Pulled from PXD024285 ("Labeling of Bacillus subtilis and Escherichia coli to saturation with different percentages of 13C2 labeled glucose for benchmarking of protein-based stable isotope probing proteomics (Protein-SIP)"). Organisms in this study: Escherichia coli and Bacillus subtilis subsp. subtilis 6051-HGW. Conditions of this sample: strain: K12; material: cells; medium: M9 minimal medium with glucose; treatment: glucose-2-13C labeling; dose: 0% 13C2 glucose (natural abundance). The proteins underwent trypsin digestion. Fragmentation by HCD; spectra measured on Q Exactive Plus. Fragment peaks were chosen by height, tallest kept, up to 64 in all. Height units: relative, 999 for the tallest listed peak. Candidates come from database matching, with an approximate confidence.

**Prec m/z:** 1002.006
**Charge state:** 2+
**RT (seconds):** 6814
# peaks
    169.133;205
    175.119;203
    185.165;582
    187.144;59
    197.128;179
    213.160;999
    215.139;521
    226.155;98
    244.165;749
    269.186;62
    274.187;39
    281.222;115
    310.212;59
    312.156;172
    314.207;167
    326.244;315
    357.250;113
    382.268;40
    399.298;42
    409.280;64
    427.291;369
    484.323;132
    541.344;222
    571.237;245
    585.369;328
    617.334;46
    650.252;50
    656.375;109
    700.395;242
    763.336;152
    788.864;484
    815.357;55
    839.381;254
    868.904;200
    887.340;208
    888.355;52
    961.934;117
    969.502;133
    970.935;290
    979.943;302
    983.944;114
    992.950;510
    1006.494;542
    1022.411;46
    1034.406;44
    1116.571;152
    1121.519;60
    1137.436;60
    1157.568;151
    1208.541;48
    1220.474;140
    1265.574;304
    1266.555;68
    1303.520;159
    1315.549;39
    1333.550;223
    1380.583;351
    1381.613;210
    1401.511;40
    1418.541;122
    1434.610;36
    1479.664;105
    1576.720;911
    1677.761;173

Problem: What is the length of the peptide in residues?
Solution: Number of residues: 18.

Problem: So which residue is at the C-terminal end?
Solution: Lysine, K.

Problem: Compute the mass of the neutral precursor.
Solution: 2001.997 Da, where the mass equals 2 times (m/z − 1.00728).

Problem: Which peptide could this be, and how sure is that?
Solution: LVITPVDGSDPYEEMIPK
Confidence in the match: secure

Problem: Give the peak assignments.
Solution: 169.13 (int PV-CO) | 185.17 (a2) | 187.14 (int IT-CO) | 197.13 (int PV) | 213.16 (b2) | 215.14 (int IT) | 226.16 (y2-H2O) | 244.17 (y2) | 312.16 (int PVD) | 314.21 (int VIT) | 326.24 (b3) | 357.25 (y3) | 399.30 (a4) | 409.28 (b4-H2O) | 427.29 (b4) | 571.24 (int PVDGSD) | 617.33 (y5) | 650.25 (int PYEEM) | 763.34 (int PYEEMI) | 788.86 (y14 2+) | 839.38 (y15 2+) | 1006.49 (y8) | 1121.52 (y9) | 1208.54 (y10) | 1265.57 (y11) | 1380.58 (y12) | 1479.66 (y13) | 1576.72 (y14) | 1677.76 (y15)

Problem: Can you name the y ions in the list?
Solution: y2, y3, y5, y8, y9, y10, y11, y12, y13, y14 and y15.

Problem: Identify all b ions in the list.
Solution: b2, b3 and b4.

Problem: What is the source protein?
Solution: DNA-directed RNA polymerase subunit beta' (rpoC, P0A8T8, Escherichia coli), residues 1175 to 1192.

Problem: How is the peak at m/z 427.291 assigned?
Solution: m/z 427.291 is assigned as b4, that is, the first 4 residues (LVIT), charge 1+.